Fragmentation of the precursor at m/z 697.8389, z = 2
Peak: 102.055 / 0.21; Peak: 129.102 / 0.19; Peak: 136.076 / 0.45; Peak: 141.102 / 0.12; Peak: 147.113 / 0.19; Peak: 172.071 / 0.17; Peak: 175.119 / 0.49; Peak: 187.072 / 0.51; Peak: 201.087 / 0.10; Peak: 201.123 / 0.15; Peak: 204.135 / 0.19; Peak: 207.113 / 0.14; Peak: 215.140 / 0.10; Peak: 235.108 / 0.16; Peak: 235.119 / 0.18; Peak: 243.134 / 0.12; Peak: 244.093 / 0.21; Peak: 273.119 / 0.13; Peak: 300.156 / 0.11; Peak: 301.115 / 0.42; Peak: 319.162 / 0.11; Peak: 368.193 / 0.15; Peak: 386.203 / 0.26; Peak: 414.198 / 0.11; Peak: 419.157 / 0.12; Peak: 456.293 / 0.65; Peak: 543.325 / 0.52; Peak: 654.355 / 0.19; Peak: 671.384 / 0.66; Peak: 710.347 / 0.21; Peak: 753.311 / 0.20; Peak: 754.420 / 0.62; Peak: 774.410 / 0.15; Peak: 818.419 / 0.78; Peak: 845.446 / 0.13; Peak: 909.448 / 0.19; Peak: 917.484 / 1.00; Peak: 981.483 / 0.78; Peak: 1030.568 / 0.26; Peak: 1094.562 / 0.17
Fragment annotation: 175.119 is y1 +R, 456.293 is y4 +PAL, 543.325 is y5 +S, 671.384 is y6 +Q, 818.419 is y7 +M[Oxidation], 981.483 is y8 +Y, 1094.562 is y9 +L, 172.071 is b3 +GGG, 301.115 is b4 +E, 414.198 is b5 +L, 654.355 is y6-NH3, 754.420 is y7-CH4SO, 917.484 is y8-CH4SO, 1030.568 is y9-CH4SO, 273.119 is a4, 386.203 is a5, 187.072 is int(GE), 215.140 is int(EL-CO), 243.134 is int(EL), 244.093 is int(GGE), 300.156 is int(GEL), 102.055 is Imm-E, 136.076 is Imm-Y
Peptide call: GGGELYM[Oxidation]QSPALR
Conf.: very strong
Mods: oxidation on M7 | Calculated mass: 1393.6660 Da | Error: -2.0 ppm | Intensity explained: 77% | Bond coverage: 8 of 12 | Source protein: Obscurin (Obscn, A2AAJ9) | Organism: Mus musculus | Neutral mass: 1393.663 Da | Order not shown by the fragments: P10-L12

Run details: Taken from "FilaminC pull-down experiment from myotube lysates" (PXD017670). The study covers Homo sapiens and Mus musculus. C2 myotube lysate incubated with Ni-NTA beads carrying His-tagged FLNc d1-3 or d18-21; elution in Laemmli buffer, SDS-PAGE, one band per lane, in-gel tryptic digest; nano-LC (µPAC C18, 1 h gradient) on Q Exactive Plus, HCD. The sample: strain: C2 myotubes; material: myotube lysate pull-down eluate (gel band). The protease here was trypsin. The software merged each recognised isotope cluster into one peak at charge 1.